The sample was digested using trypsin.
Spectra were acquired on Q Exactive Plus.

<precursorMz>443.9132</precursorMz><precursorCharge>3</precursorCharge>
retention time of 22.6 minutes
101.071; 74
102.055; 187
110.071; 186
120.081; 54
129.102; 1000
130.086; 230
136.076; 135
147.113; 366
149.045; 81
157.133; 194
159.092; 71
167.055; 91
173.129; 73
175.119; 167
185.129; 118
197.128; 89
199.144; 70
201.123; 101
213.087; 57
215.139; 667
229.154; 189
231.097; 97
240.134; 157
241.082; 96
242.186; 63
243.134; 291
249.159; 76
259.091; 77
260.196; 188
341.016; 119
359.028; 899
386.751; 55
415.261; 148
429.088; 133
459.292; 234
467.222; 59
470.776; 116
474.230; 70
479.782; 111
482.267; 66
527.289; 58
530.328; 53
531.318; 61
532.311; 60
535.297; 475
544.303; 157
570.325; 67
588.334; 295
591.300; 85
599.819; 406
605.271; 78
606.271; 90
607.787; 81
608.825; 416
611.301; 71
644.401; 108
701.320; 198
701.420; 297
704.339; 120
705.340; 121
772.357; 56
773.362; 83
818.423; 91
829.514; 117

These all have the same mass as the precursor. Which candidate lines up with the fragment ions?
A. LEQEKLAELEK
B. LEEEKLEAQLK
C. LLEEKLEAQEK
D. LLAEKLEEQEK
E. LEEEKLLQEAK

Selected: B, LEEEKLEAQLK.

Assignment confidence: firm, 99%
Assigned peaks: 101.071 (Imm-Q), 102.055 (Imm-E), 129.102 (y1-H2O+), 130.086 (y1-NH3+), 147.113 (y1+), 215.139 (a2+), 231.097 (int. EE-CO), 241.082 (int. EE-H2O), 242.186 (y2-H2O+), 243.134 (b2+), 259.091 (int. EE), 260.196 (y2+), 415.261 (y7++), 459.292 (y4+), 470.776 (y8-H2O++), 479.782 (y8++), 535.297 (y9-H2O++), 544.303 (y9++), 570.325 (y5-H2O+), 588.334 (y5+), 599.819 (y10-H2O++), 608.825 (y10++), 611.301 (b5-H2O+), 701.420 (y6+), 829.514 (y7+)